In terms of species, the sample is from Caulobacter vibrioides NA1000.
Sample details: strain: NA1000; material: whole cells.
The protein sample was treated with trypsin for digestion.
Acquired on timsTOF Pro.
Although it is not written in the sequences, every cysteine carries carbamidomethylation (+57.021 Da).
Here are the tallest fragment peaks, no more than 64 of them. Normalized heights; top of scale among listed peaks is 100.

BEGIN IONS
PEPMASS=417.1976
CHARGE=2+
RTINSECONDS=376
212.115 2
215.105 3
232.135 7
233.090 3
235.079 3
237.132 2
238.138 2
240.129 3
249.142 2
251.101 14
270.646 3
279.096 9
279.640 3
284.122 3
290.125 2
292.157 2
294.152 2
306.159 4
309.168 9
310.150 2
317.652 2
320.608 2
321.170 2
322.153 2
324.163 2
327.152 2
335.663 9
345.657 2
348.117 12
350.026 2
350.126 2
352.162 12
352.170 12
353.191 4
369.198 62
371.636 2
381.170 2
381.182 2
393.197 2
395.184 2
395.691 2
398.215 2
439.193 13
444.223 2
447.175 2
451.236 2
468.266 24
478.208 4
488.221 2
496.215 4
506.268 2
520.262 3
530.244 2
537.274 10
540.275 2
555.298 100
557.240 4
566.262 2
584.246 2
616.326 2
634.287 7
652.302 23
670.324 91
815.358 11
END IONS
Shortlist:
- YDSVHGR [99%]
PTMs: none
Theoretical neutral mass: 832.3828 Da
Explained intensity: 67%
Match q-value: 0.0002
From protein: Glyceraldehyde 3-phosphate dehydrogenase (CCNA_03358, A0A0H3CEP3)
Position in protein: 49-55
Organism: Caulobacter vibrioides
Observed mass: 832.381 Da
Order taken from the database: H5-R7
What each peak is:
m/z 555.298: y5
m/z 670.324: y6
m/z 369.198: y3
m/z 468.266: y4
m/z 251.101: a2
m/z 439.193: internal DSVH
m/z 352.170: y3-NH3
m/z 348.117: b3-H2O
m/z 335.663: y6^2+
m/z 279.096: b2
m/z 584.246: b5-H2O
m/z 451.236: y4-NH3
m/z 237.132: internal VH
m/z 324.163: internal SVH
m/z 327.152: y6-NH3^2+